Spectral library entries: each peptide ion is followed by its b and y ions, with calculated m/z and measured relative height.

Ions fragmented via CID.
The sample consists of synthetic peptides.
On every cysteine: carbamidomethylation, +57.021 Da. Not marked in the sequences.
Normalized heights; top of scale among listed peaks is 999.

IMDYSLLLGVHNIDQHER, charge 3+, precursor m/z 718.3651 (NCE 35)
245.132 [20] b2
360.159 [30] b3
524.750 [30] y8(2+)
569.279 [30] y4
574.284 [30] y9(2+)
602.794 [150] y10(2+)
659.337 [60] y11(2+)
684.306 [20] y5
772.421 [80] y13(2+)
815.937 [180] y14(2+)
836.422 [30] b7
856.937 [10] b15(2+)
897.468 [160] y15(2+)
911.433 [10] y7
949.506 [20] b8
954.982 [999] y16(2+)
989.988 [10] b17(2+)
1020.502 [100] y17(2+)
1048.492 [20] y8

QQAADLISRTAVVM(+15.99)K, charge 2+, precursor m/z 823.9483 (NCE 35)
294.148 [300] y2
393.217 [300] y3
492.285 [200] y4
514.226 [100] b5
567.339 [300] y10(2+)
627.310 [100] b6
677.378 [200] b13(2+)
750.896 [300] b14(2+)
759.919 [999] y14(2+)
907.503 [300] y8
1020.587 [200] y9
1133.671 [500] y10
1155.612 [300] b11
1248.698 [100] y11
1254.680 [599] b12
1319.735 [100] y12
1353.749 [599] b13

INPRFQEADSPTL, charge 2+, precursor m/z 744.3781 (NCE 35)
228.134 [40] b2
233.150 [30] y2
330.202 [400] y3
417.234 [320] y4
443.233 [10] b7(2+)
481.288 [80] b4
532.261 [30] y5
579.781 [80] b10(2+)
603.298 [110] y6
628.357 [210] b5
630.815 [999] y11(2+)
678.831 [519] b12(2+)
687.836 [50] y12(2+)
732.341 [150] y7
756.415 [230] b6
860.400 [60] y8
885.458 [200] b7
956.495 [300] b8
1007.468 [50] y9
1071.522 [500] b9
1158.554 [779] b10
1255.607 [10] b11
1260.622 [260] y11

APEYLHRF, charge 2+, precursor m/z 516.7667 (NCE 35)
166.086 [40] y1
169.097 [40] b2
286.669 [20] y4(2+)
298.140 [80] b3
322.187 [150] y2
368.200 [40] y5(2+)
432.722 [200] y6(2+)
434.227 [500] b7(2+)
459.246 [370] y3
461.203 [130] b4
481.248 [999] y7(2+)
572.330 [260] y4
574.287 [70] b5
711.346 [120] b6
735.394 [340] y5
864.436 [190] y6
867.447 [30] b7

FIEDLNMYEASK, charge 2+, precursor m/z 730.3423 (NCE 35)
234.145 [70] y2
261.160 [220] b2
305.182 [90] y3
390.202 [90] b3
434.225 [150] y4
478.231 [20] y8(2+)
505.229 [150] b4
535.745 [20] y9(2+)
597.288 [360] y5
600.266 [140] y10(2+)
618.313 [240] b5
656.808 [70] y11(2+)
842.371 [579] y7
863.397 [190] b7
955.455 [180] y8
1026.460 [70] b8
1070.482 [410] y9
1155.503 [70] b9
1199.525 [999] y10
1226.540 [60] b10
1312.609 [10] y11
1313.572 [40] b11

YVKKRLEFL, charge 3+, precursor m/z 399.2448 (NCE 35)
132.102 [210] y1
263.139 [60] b2
279.170 [40] y2
391.234 [829] b3
459.282 [170] b7(2+)
467.298 [260] y7(2+)
516.832 [170] y8(2+)
519.329 [140] b4
532.816 [999] b8(2+)